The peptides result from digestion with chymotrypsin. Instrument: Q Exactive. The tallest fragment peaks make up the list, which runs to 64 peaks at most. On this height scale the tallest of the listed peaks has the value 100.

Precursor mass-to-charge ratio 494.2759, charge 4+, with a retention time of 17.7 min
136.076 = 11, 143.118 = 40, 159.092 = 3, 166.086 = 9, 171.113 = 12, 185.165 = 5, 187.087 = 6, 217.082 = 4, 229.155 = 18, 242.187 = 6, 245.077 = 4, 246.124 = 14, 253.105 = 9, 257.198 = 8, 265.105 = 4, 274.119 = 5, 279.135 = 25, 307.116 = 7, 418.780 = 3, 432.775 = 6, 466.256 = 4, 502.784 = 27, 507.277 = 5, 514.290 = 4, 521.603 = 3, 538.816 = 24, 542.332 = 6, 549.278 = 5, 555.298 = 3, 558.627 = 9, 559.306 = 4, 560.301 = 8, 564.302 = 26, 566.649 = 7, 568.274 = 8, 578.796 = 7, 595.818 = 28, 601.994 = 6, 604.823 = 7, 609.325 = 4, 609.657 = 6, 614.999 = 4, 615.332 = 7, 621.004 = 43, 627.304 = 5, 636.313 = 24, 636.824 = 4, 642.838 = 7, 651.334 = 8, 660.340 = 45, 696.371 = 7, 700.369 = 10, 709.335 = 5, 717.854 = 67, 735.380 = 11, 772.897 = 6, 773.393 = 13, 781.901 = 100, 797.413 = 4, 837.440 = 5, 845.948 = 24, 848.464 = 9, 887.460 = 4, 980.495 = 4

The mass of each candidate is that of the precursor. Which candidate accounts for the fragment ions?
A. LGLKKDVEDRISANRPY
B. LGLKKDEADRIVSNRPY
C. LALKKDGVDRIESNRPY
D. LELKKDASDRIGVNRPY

B, that is, LGLKKDEADRIVSNRPY. Looking at matched b and y ions, we get 12 for A, 17 for B, 5 for C and 4 for D.

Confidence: 0.99
Marked peaks: 781.901 is y13^2+ | 717.854 is y12^2+ | 660.340 is y11^2+ | 621.004 is y16^3+ | 143.118 is a2 | 595.818 is y10^2+ | 502.784 is y8^2+ | 564.302 is y14^3+ | 279.135 is y2 | 636.313 is y5 | 845.948 is y14^2+ | 773.393 is y13-NH3^2+ | 171.113 is b2 | 735.380 is y6 | 136.076 is imm Y | 848.464 is y7 | 560.301 is y9^2+ | 257.198 is int. KK | 651.334 is y11-H2O^2+ | 242.187 is int. LK | 601.994 is y15^3+ | 772.897 is y13-H2O^2+ | 837.440 is y14-NH3^2+ | 549.278 is y4 | 709.335 is y12-NH3^2+ | 245.077 is int. DE | 217.082 is int. DE-CO | 521.603 is y13^3+ | 555.298 is b10-NH3^2+